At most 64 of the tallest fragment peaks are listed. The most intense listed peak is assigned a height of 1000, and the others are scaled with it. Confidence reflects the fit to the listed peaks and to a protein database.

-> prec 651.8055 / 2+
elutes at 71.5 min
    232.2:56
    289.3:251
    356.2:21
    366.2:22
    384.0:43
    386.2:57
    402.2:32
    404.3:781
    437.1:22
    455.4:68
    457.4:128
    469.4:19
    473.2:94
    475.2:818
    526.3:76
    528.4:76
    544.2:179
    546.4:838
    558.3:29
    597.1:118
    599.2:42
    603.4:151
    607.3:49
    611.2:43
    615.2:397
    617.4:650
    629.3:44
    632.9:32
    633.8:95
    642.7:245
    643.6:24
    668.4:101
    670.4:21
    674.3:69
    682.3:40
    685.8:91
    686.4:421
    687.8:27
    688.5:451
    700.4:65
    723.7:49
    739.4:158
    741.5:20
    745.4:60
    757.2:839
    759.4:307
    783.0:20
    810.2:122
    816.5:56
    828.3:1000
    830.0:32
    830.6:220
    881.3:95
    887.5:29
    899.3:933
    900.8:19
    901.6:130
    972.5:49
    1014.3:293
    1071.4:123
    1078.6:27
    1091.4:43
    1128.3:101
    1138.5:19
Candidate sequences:
- GSDAAAAAAAAADGGR (very high, 99%)
Formula: C50H83N19O22 | Precursor mass error: +0.3 ppm | Cleavages seen: 12 of 15 | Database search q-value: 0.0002 | Observed mass: 1301.596 Da | Order taken from the database: G1-A4
Peak annotations:
- y3, 289.3
- y4, 404.3
- y5, 475.2
- y6, 546.4
- y7, 617.4
- y8, 688.5
- y9, 759.4
- y10, 830.6
- y11, 901.6
- y12, 972.5
- b5, 402.2
- b6, 473.2
- b7, 544.2
- b8, 615.2
- b9, 686.4
- b10, 757.2
- b11, 828.3
- b12, 899.3
- b13, 1014.3
- b14, 1071.4
- b15, 1128.3
- y4-H2O, 386.2
- y5-H2O, 457.4
- y6-H2O, 528.4
- y7-H2O, 599.2
- y8-H2O, 670.4
- y9-H2O, 741.5
- b6-H2O, 455.4
- b7-H2O, 526.3
- b8-H2O, 597.1
- b9-H2O, 668.4
- b10-H2O, 739.4
- b11-H2O, 810.2
- b12-H2O, 881.3
- prec-H2O 2+, 642.7

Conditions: Biological source: Trichonephila clavipes. Proteomic characterisation of dragline silk from the orb-weaver spider Trichonephila clavipes. Three silk samples were each injected twice; there are no experimental groups. The sample: material: dragline silk. The digestion used trypsin. Instrument: LTQ Orbitrap. Fragment masses are of low resolution, good to about 0.5 m/z.